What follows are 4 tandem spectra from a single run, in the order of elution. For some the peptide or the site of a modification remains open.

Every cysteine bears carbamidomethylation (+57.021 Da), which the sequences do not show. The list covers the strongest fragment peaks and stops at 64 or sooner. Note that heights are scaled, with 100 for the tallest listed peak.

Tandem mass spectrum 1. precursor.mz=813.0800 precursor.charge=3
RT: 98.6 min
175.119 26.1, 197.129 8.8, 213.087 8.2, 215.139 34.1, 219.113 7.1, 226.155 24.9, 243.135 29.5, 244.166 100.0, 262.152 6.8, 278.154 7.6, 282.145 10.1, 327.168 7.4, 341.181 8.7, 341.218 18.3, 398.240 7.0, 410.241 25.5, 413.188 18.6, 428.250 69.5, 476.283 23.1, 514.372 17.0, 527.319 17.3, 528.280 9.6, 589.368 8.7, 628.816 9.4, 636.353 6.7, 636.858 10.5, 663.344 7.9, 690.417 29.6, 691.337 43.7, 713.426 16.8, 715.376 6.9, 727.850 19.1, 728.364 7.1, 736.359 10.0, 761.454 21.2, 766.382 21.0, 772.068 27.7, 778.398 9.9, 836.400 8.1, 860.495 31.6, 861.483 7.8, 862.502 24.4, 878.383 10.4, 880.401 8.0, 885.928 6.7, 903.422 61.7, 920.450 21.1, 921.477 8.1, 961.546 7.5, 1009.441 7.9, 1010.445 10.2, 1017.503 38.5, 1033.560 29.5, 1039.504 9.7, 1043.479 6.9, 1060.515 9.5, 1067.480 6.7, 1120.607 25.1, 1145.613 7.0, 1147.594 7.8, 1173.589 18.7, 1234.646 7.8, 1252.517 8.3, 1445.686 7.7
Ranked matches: {"KNM[Oxidation]GMIVINEGSLDGTRETLSR": "55%", "KNMGM[Oxidation]IVINEGSLDGTRETLSR": "30%"}
Species: Homo sapiens
Explained peaks under the best match:
- y1, 175.119
- y2, 262.152
- y4, 476.283
- b6, 691.337
- y17-H2O++, 921.477
- b9, 1017.503
- y10, 1147.594
- y11, 1234.646

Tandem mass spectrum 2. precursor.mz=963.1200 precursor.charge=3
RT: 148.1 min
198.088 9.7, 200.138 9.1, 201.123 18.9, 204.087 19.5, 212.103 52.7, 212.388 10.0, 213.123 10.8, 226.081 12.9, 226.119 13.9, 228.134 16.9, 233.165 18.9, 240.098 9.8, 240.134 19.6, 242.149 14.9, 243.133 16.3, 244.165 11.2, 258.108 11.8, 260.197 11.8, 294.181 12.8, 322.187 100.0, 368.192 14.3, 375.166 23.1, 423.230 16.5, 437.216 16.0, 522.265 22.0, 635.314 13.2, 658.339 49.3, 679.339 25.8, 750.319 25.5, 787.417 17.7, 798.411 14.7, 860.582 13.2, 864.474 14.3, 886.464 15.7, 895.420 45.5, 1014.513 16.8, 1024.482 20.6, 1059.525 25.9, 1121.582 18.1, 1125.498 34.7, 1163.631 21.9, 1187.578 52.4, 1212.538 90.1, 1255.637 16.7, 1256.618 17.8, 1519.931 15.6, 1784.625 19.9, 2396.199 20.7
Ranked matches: {"SANPQDHPVIQPN[Deamidated]YLSTETDIEDFR": "55%", "SANPQDHPVIQPNYLSTETDIEDFR isolated at M+1": "35%"}
Species: Homo sapiens
Explained peaks under the best match:
- y2, 322.187
- y3, 437.216
- y5, 679.339
- b7, 750.319
- y7, 895.420
- b10, 1059.525
- y9, 1125.498
- b11, 1187.578
- y10, 1212.538

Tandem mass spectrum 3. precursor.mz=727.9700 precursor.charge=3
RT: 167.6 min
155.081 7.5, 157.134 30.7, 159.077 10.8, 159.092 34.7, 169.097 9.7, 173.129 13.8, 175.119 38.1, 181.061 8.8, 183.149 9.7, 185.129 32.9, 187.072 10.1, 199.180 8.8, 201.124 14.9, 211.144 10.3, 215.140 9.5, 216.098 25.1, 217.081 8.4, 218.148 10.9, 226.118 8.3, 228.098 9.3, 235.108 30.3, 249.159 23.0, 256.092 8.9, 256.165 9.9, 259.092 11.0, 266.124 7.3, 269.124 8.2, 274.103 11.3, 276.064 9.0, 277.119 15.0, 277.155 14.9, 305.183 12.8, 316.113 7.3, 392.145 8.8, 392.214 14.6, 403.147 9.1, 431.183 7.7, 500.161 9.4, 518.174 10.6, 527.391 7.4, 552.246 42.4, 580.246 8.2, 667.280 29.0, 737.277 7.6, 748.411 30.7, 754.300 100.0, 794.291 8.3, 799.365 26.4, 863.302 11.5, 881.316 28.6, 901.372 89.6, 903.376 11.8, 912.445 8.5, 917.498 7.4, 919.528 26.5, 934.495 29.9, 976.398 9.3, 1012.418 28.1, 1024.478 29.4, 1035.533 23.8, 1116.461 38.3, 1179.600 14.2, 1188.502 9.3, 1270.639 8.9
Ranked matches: {"SGEEDFESLASQFSDCSSAK isolated at M+1": "90%"}
Molecular formula: C89H133N23O39S | Bonds covered: 13 of 19 | Species: Homo sapiens
Explained peaks:
- LA-CO internal, 157.134
- AS internal, 159.077
- LA internal, 185.129
- GE internal, 187.072
- y2-NH3, 201.124
- SQ internal, 216.098
- ES internal, 217.081
- y2, 218.148
- FS internal, 235.108
- b3-H2O, 256.092
- EE internal, 259.092
- b3, 274.103
- DC internal, 276.064
- FE internal, 277.119
- y3, 305.183
- GEE internal, 316.113
- EDF internal, 392.145
- y4, 392.214
- b4, 403.147
- b5-H2O, 500.161
- b5, 518.174
- y5, 552.246
- y6, 667.280
- y7-NH3, 737.277
- y7, 754.300
- b7, 794.291
- b8-H2O, 863.302
- b8, 881.316
- y8, 901.372
- b9-H2O, 976.398
- y9-NH3, 1012.418
- y10, 1116.461

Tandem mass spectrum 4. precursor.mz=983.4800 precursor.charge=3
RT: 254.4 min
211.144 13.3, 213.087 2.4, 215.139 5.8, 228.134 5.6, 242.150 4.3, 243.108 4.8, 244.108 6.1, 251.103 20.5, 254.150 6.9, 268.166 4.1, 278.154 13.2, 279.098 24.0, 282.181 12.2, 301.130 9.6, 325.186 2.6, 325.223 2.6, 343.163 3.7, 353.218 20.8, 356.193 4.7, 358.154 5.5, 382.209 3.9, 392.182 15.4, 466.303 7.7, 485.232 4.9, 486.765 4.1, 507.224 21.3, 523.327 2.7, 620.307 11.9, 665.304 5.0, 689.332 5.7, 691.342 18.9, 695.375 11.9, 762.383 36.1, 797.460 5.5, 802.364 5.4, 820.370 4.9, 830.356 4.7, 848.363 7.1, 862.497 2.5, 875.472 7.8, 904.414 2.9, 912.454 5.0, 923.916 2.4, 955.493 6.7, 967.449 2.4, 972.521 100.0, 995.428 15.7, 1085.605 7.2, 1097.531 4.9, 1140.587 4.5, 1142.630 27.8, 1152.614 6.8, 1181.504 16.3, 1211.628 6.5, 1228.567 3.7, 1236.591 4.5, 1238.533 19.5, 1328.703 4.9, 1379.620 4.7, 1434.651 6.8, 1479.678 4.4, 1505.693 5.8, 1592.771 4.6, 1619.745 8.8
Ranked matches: {"DYLMSTHFWGPVANWGLPIAAINDMK isolated at M+1": "90%"}
Molecular formula: C137H199N33O36S2 | Bonds covered: 18 of 25 | Species: Homo sapiens
Explained peaks:
- LP internal, 211.144
- IN internal, 228.134
- WG internal, 244.108
- a2, 251.103
- GPV internal, 254.150
- PVA internal, 268.166
- y2, 278.154
- b2, 279.098
- PIA internal, 282.181
- NW internal, 301.130
- GPVA internal, 325.186
- IND internal, 343.163
- PIAA internal, 353.218
- NWG internal, 358.154
- PVAN internal, 382.209
- b3, 392.182
- PIAAI internal, 466.303
- y9++, 486.765
- y4, 507.224
- y5, 620.307
- y6, 691.342
- y7, 762.383
- a7, 820.370
- b7-H2O, 830.356
- b7, 848.363
- y8, 875.472
- y9-NH3, 955.493
- y9, 972.521
- b8, 995.428
- y10, 1085.605
- y11, 1142.630
- b9, 1181.504
- b10, 1238.533
- y12, 1328.703
- b12, 1434.651
- b13, 1505.693
- b14, 1619.745

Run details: The sample was obtained from Homo sapiens. Conditions of this sample: material: colon mucosa biopsy (sigmoid); clinical group: healthy control; method: nanoLC C18, Q Exactive Plus, positive DDA, label-free. Peptides were produced with trypsin as the protease. Which fragmentation method? HCD.